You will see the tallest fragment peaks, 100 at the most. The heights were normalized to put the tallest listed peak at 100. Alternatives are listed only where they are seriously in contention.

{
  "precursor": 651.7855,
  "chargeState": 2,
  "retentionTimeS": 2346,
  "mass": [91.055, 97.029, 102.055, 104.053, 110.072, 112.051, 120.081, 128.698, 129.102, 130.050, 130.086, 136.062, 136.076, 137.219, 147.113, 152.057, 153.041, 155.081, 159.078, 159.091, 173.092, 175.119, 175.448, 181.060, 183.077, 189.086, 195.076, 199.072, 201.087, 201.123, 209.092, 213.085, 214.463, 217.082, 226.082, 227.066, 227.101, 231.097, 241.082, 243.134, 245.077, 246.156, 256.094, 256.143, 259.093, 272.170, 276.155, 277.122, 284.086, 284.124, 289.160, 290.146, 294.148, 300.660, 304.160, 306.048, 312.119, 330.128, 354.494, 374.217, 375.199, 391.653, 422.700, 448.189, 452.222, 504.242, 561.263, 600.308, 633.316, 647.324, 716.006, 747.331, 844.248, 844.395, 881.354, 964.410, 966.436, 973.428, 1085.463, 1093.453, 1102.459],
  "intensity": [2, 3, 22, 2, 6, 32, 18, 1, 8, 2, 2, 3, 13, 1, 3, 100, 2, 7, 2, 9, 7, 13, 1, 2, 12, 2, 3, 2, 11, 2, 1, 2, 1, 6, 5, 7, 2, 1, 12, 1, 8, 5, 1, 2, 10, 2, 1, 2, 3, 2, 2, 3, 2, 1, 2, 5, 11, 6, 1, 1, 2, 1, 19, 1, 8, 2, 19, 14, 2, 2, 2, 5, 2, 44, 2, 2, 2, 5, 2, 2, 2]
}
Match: EAEEPWGEEAR (secure, 99%)
Chemical formula: C55H79N15O22; Precursor mass error: +3.1 ppm; Matched intensity: 35%; Residues whose order the peaks leave open: E1-A2, P5-W6
Fragment matches: 175.119 = y1 | 246.156 = y2 | 375.199 = y3 | 504.242 = y4 | 561.263 = y5 | 844.395 = y7 | 422.700 = y7²⁺ | 973.428 = y8 | 201.087 = b2 | 330.128 = b3 | 1085.463 = y9-NH3 | 183.077 = b2-H2O | 312.119 = b3-H2O | 102.055 = a1 | 173.092 = a2 | 159.091 = imm. W

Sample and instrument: In terms of species, the sample is from Homo sapiens. Experimental condition: material: peripheral blood mononuclear cell nuclear extract; treatment: none (nuclear proteome); extract: nuclear extract, FASP digest; method: label-free, SAX fractionation; fraction: SAX pH 3. Fragmentation = HCD.